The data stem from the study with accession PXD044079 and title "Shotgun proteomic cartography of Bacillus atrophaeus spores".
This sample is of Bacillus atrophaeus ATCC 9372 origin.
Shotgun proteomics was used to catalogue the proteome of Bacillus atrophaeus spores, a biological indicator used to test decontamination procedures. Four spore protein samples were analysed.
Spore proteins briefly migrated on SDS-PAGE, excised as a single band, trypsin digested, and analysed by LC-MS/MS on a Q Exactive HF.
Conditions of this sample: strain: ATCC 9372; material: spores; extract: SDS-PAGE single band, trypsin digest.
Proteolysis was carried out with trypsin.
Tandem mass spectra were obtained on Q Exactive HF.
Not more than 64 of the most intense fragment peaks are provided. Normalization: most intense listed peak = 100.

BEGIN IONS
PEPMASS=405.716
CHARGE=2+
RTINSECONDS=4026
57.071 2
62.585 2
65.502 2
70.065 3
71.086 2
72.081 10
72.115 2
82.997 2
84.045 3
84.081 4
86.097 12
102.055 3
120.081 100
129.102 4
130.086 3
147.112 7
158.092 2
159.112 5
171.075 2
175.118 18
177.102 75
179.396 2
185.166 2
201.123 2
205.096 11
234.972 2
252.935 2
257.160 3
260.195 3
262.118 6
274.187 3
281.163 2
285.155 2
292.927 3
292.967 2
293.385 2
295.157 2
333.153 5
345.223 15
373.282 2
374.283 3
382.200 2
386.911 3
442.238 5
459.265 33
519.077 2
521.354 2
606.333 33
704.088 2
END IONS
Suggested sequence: GFFNAVR (99%)
Modified residues: none
Elemental formula: C38H55N11O9
Calculated monoisotopic mass: 809.4184 Da
Matched intensity: 77%
Bond coverage: 5 of 6
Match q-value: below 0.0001
Order not fixed by the main ion series: G1-F2
Annotation: 72.081 [V immonium]; 120.081 [F immonium]; 158.092 [y1-NH3]; 175.118 [y1]; 177.102 [a2]; 205.096 [b2]; 257.160 [y2-NH3]; 262.118 [internal FN]; 274.187 [y2]; 285.155 [internal NAV]; 295.157 [y5-NH3^2]; 333.153 [internal FNA]; 345.223 [y3]; 442.238 [y4-NH3]; 459.265 [y4]; 606.333 [y5]